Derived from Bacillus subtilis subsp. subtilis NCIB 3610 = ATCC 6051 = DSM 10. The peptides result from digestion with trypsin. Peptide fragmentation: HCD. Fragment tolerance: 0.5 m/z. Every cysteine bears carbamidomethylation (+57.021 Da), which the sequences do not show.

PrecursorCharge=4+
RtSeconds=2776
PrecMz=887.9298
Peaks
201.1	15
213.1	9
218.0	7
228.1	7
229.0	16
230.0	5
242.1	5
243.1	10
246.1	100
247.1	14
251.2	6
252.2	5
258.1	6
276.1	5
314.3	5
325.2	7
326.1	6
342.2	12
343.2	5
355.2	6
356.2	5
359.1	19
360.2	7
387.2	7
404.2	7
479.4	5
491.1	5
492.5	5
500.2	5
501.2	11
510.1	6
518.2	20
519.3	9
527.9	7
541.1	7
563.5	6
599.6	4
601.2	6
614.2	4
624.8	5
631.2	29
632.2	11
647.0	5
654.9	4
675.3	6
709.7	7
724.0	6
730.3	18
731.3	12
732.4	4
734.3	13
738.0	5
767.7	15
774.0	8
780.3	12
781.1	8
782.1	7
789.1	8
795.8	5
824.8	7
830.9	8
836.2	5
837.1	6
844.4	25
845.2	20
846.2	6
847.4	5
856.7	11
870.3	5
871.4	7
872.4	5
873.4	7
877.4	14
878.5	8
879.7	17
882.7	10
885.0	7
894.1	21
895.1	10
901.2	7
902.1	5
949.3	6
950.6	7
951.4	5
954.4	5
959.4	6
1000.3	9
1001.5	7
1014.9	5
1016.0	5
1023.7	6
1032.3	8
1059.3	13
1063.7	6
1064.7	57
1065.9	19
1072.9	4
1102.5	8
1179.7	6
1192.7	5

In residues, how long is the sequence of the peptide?
Residue count: 29.

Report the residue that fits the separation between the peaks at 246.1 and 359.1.
Here the gap is 113.0, a match for leucine or isoleucine (L/I) with its residue mass of 113.1.

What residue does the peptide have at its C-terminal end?
Lysine [K].

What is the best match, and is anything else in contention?
MNLPVQTDERQPEQHNQVPDEWFVLNQEK
Match confidence: 99%

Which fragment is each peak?
218.0	a2
229.0	b2-NH3
246.1	b2
258.1	y2-H2O
276.1	y2
342.2	b6^2 or b3-NH3
359.1	b3
404.2	y3
500.2	y4-H2O
501.2	y4-NH3
518.2	y4
519.3	y4+i
614.2	y5-NH3
631.2	y5
632.2	y5+i
730.3	y6
789.1	y19^3
873.4	y14^2
877.4	y7
878.5	y7+i
959.4	b16^2
1064.7	b18-NH3^2 or y26^3
1072.9	b18^2